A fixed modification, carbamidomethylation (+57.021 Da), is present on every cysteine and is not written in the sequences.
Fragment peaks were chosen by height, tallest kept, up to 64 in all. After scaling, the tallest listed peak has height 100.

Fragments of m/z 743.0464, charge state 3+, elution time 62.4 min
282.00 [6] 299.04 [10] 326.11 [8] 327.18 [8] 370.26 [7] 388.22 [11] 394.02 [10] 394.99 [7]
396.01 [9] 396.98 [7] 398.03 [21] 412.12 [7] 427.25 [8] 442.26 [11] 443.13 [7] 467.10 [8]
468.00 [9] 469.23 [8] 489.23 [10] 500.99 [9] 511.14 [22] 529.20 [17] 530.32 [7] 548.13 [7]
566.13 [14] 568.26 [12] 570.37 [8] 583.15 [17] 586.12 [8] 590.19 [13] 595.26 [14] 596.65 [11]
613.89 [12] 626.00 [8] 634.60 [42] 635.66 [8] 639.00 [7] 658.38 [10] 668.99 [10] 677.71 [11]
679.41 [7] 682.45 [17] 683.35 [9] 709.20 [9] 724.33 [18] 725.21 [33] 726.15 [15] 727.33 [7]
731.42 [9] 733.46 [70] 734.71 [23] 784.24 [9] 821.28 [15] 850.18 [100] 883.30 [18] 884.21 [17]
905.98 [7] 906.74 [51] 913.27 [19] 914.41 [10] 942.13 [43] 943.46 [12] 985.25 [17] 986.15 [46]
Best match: TGVSALGCTLPEKEGHTVSGAR
ID confidence: high, 99%
Could also be: none in contention
Formula: C92H155N29O33S; Precursor error: +5.0 ppm; Explained intensity: 41%; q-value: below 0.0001; Taxon: Escherichia coli; Observed mass: 2226.117 Da; Order taken from the database: T1-V3, C8-L10, P11-K13, G15-H16, V18-R22
Peak identities: 850.18 y16++, 906.74 y17++, 942.13 y18++, 634.60 y12++, 511.14 b6-H2O+, 398.03 b5-H2O+, 913.27 y9+, 985.25 y19++, 529.20 b6+ or b11++, 821.28 y15++, 590.19 y6+, 568.26 b7-H2O+, 914.41 y9+ isotope, 489.23 y5+, 784.24 y8+, 586.12 b7+, 548.13 y15+++

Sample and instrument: Sample species: Escherichia coli. The sample: material: cells. Proteins were digested with trypsin. The measurements used LTQ Orbitrap Elite as the mass spectrometer and CID for fragmentation. The fragment scans are low resolution (about ±0.5 m/z).